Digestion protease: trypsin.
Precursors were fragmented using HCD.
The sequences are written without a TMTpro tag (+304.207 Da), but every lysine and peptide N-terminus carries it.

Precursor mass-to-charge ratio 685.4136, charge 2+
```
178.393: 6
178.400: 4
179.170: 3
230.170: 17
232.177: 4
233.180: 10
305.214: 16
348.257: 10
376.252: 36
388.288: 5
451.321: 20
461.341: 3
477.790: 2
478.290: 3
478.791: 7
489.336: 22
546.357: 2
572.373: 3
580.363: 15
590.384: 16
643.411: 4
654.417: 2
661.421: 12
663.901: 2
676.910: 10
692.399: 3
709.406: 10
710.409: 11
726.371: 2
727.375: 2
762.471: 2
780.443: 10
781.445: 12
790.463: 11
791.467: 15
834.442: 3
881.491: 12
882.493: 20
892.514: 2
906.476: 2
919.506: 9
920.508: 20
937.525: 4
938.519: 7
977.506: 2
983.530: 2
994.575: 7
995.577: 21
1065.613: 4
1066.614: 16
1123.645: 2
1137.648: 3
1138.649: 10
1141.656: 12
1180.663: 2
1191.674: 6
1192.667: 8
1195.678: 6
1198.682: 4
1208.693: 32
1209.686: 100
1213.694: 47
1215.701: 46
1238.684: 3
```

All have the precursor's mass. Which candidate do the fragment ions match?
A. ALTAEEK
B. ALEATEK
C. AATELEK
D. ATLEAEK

Result: A, ALTAEEK. Matched b and y fragment ions: 12 for A, 8 for B, 6 for C and 8 for D.

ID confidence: 99%
Ions assigned:
mz,ion
305.214,cleaved tag
348.257,a1
376.252,b1
451.321,y1
461.341,a2
489.336,b2
572.373,b3-H2O
580.363,y2
590.384,b3
643.411,b4-H2O
661.421,b4
709.406,y3
762.471,a5
780.443,y4
790.463,b5
881.491,y5
919.506,b6
994.575,y6